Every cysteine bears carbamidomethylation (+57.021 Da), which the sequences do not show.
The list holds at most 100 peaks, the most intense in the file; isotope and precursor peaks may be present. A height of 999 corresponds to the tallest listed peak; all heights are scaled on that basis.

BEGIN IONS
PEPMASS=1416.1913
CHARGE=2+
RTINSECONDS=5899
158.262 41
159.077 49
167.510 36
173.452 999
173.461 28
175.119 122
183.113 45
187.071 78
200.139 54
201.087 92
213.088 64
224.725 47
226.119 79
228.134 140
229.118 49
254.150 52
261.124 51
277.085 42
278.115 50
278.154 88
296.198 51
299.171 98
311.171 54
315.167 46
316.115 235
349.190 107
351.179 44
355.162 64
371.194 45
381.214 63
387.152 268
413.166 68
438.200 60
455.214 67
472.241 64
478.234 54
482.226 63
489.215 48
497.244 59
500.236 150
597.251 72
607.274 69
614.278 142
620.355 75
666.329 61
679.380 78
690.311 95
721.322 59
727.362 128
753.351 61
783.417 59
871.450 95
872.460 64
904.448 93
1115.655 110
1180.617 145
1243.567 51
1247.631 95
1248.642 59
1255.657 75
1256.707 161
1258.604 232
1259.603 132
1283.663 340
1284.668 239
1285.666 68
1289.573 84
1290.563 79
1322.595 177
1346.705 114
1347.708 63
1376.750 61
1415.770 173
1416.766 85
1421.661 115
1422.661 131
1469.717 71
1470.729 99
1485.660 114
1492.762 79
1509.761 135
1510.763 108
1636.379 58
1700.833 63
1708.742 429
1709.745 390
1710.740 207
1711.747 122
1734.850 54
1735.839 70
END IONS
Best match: ADEALNIGLVNHVYPQETLM[Oxidation]EEAMK
Confidence in the match: firm
Modified residues: oxidation on M20
Precursor error: +5.8 ppm
Matched intensity: 35%
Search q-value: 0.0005
Protein match: Enoyl-CoA hydratase/isomerase family protein (crt, D5RAC1)
Location: 167-191
Taxon: Fusobacterium nucleatum
Precursor neutral mass: 2830.368 Da
Peak identities: y2+ (278.154) | y3+ (349.190) | y4+ (478.234) | y5+ (607.274) | y11+ (1322.595) | y12+ (1485.660) | b2+ (187.071) | b3+ (316.115) | b4+ (387.152) | b5+ (500.236) | b6+ (614.278) | b7+ (727.362) | b12+ (1247.631) | b13+ (1346.705) | b14+ (1509.761) | y2-NH3+ (261.124) | y6-CH4SO+ (690.311) | y8-CH4SO+ (904.448) | y11-CH4SO+ (1258.604) | y12-CH4SO+ (1421.661) | b5-H2O+ (482.226) | b6-NH3+ (597.251) | a2+ (159.077) | a5+ (472.241) | int(ALN) (299.171) | int(VNH) (351.179) | int(PQE) (355.162) | b12+ 13C (1248.642) | y11-CH4SO+ 13C (1259.603) | b13+ 13C (1347.708) | y12-CH4SO+ 13C (1422.661) | b14+ 13C (1510.763)

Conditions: Derived from Fusobacterium nucleatum subsp. nucleatum ATCC 23726. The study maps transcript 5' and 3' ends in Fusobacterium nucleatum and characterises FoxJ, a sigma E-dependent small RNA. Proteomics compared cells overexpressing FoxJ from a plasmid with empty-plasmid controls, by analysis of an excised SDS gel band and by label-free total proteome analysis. The sample: strain: ATCC 23726; material: cells; genome: NZ_CP028109.1. Protein cleavage by trypsin. Spectra were acquired by HCD fragmentation; the instrument was Orbitrap Fusion.